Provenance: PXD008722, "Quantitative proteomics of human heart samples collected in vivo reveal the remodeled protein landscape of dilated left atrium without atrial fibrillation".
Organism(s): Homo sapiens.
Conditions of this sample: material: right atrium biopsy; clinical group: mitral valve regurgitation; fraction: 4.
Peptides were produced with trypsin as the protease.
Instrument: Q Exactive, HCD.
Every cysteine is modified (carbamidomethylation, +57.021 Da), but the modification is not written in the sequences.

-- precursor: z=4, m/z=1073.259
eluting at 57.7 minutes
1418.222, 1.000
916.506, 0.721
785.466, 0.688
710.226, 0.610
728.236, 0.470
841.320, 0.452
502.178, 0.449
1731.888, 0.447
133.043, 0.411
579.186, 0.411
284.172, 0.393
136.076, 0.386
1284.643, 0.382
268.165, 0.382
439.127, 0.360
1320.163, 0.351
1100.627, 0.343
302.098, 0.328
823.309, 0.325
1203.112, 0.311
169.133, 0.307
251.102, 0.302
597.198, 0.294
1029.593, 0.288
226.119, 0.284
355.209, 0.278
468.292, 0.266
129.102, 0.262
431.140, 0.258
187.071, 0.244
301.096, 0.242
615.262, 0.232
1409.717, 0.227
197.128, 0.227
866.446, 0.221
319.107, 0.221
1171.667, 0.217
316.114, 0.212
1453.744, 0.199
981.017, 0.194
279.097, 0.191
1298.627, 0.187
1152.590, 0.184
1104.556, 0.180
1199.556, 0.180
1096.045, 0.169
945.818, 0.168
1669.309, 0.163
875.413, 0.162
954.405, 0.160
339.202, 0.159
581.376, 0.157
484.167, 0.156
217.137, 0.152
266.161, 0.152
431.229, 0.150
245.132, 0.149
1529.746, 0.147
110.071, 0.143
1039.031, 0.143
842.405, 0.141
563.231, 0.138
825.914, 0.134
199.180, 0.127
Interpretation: DYCGTMIIDGEEAPVAYTLDDTKPEGNYAAIMGFILAHK (near certain, 99%)
Molecular formula: C190H289N45O62S3 | Calculated monoisotopic mass: 4289.0007 Da | Bond coverage: 24 of 38 | Taxon: Homo sapiens | Residues the ladder does not order: D1-Y2, G4-T5, D9-E12, P14-V15, T22-K23, P24-Y28, G33-F34, H38-K39
Annotated peaks:
1418.22	y26²⁺
916.51	y8
785.47	y7
710.23	b6-H2O
728.24	b6
841.32	b7
1731.89	y16
133.04	C(cam) immonium
579.19	b5-H2O
284.17	y2
136.08	Y immonium
1284.64	y23²⁺
268.17	internal-APV
439.13	b3
1320.16	y24²⁺
1100.63	y10
302.10	internal-DGE
823.31	b7-H2O
1203.11	y22²⁺
169.13	internal-PV-CO
251.10	a2
597.20	b5
1029.59	y9
355.21	y3
468.29	y4
129.10	y1-H2O
431.14	internal-DGEE
187.07	internal-GE
301.10	internal-CGT-H2O
1409.72	y26-NH3²⁺
197.13	internal-PV
866.45	y16²⁺
319.11	internal-CGT
1171.67	y11
316.11	internal-GEE
1453.74	y27²⁺
981.02	y18²⁺
279.10	b2
1152.59	y21²⁺
1096.05	y20²⁺
945.82	y26³⁺
954.41	b8
339.20	internal-APVA
581.38	y5
217.14	internal-MI-CO
266.16	y2-H2O
431.23	internal-PVAY
245.13	internal-MI
110.07	H immonium